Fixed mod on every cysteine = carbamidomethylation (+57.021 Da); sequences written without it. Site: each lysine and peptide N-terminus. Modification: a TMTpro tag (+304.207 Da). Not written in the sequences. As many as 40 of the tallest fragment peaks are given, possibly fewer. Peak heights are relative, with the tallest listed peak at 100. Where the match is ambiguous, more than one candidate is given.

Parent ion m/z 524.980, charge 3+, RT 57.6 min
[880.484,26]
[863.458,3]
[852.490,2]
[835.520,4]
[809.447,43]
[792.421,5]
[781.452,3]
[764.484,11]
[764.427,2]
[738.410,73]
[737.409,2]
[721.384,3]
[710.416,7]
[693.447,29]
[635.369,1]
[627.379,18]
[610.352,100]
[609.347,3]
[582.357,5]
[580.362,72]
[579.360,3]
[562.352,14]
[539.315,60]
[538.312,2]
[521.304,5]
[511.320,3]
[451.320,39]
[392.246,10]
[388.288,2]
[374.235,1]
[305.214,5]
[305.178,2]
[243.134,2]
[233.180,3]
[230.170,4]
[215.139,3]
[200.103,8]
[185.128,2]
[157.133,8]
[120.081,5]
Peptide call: SFAQAAIEK [0.99]
Formula: C59[13C]14H119N13[15N]4O20
Matched intensity: 93%
Cleavages seen: 8 of 8
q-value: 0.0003
Measured neutral mass: 1571.918 Da
Assignments: 120.08: imm. F; 157.13: int AI-CO; 185.13: int AI; 200.10: int AQ; 215.14: int IE-CO; 243.13: int IE; 305.21: intact tag; 374.24: y4-NH3 2+; 392.25: b1; 451.32: y1; 511.32: a2; 521.30: b2-H2O; 539.32: b2; 562.35: y2-H2O; 580.36: y2; 582.36: a3; 610.35: b3; 693.45: y3; 710.42: a4; 721.38: b4-NH3; 738.41: b4; 764.48: y4; 781.45: a5; 792.42: b5-NH3; 809.45: b5; 835.52: y5; 852.49: a6; 863.46: b6-NH3; 880.48: b6

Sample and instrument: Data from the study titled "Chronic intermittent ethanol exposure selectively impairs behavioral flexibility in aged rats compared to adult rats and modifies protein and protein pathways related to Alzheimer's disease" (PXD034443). Source organism: Rattus norvegicus. The sample: material: hippocampus; time: aged (70 weeks old at start); tmt mix: ethanol gavage and water gavage rats; fraction: 7. Protein digestion was performed with trypsin. The experiment used Q Exactive HF as its mass spectrometer.